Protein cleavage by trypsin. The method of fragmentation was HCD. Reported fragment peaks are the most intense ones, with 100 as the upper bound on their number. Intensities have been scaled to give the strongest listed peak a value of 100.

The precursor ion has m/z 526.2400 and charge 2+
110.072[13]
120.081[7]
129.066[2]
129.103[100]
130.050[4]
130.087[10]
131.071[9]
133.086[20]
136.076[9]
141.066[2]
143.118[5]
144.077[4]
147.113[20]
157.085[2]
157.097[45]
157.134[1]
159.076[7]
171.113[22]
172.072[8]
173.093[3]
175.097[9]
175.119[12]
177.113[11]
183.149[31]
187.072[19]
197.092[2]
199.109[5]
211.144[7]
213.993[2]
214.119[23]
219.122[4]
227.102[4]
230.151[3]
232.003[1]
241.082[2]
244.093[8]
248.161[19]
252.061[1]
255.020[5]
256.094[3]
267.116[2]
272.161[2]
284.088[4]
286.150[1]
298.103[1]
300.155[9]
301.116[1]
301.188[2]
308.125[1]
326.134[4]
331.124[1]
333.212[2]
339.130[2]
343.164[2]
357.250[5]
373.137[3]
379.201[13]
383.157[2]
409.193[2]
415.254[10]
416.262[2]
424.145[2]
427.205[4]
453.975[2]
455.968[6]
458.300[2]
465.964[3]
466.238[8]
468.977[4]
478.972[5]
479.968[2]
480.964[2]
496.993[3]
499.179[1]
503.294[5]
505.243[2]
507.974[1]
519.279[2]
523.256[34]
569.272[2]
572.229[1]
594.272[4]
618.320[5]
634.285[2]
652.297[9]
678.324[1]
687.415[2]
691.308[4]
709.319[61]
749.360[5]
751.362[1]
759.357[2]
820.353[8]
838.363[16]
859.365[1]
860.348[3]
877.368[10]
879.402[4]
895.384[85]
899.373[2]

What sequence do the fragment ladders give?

The precursor at m/z 526.2400 with charge 2+ has a neutral mass of 1050.465 Da.

Reading from the C-terminal end, the y series starts at water plus a proton (19.018):
y1 147.113: +128.095 = K
y2 248.161: +101.048 = T
y3 379.201: +131.040 = M
y4 466.238: +87.037 = S
y5 523.256: +57.018 = G
y6 652.297: +129.041 = E
y7 709.319: +57.022 = G
y8 838.363: +129.044 = E
y9 895.384: +57.021 = G
Remainder from the last y ion to MH+: 156.09 = perhaps R, or G + V (order unknown)

b ladder (N-terminus first), start = proton (1.007):
b? 157.097: +156.090 = perhaps R, or G + V (order unknown)
b? 214.119: +57.022 = G
b? 343.164: +129.045 = E

Combined: [gap 156.090]GEGEGSMTK. These steps give only the mass of each gap.

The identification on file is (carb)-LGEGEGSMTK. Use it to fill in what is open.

156.090 = (carb)-L (calculated 156.090)
Whole peptide: calculated 1050.465 Da, measured 1050.465.

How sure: very strong
Assignments: 147.113 -> y1; 248.161 -> y2; 379.201 -> y3; 466.238 -> y4; 523.256 -> y5; 652.297 -> y6; 709.319 -> y7; 838.363 -> y8; 895.384 -> y9; 157.097 -> b1; 214.119 -> b2; 343.164 -> b3; 130.087 -> y1-NH3; 230.151 -> y2-H2O; 505.243 -> y5-H2O; 634.285 -> y6-H2O; 691.308 -> y7-H2O; 820.353 -> y8-H2O; 877.368 -> y9-H2O; 129.103 -> a1; 159.076 -> internal GE-CO; 187.072 -> internal GE; 244.093 -> internal GEG; 331.124 -> internal GEGS; 373.137 -> internal GEGE